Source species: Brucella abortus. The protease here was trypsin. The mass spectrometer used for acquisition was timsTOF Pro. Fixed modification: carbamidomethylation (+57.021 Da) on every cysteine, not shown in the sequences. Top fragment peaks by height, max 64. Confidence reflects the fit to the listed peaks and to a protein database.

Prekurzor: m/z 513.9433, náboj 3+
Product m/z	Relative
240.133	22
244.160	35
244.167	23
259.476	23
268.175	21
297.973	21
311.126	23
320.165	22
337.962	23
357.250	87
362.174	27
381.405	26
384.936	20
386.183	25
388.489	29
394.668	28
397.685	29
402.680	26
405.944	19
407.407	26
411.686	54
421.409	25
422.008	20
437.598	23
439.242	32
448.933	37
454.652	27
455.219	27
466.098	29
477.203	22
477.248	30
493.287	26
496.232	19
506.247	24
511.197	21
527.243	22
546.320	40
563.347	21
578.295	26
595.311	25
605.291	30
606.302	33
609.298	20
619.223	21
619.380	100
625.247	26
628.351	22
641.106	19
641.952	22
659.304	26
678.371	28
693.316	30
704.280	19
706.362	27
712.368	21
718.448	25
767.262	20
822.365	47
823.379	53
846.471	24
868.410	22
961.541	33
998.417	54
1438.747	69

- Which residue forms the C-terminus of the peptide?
  Lysine, i.e. K.

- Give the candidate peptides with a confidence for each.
  TDAYKNEVYVLPK
Confidence: high, 99%

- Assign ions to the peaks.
  244.167 [y2] | 357.250 [y3] | 402.680 [b7-H2O++] | 411.686 [b7++] | 477.248 [int. AYKN] | 619.380 [y5] | 693.316 [b6] | 718.448 [y6] | 822.365 [b7] | 961.541 [y8] | 1438.747 [y12]

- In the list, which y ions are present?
  y2, y3, y5, y6, y8 and y12.

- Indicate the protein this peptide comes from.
  Adenosylhomocysteinase (ahcY, Q57AG3), residues 410 to 422.

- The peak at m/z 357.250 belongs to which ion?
  m/z 357.250, ion y3, the last 3 residues (LPK), charge 1+.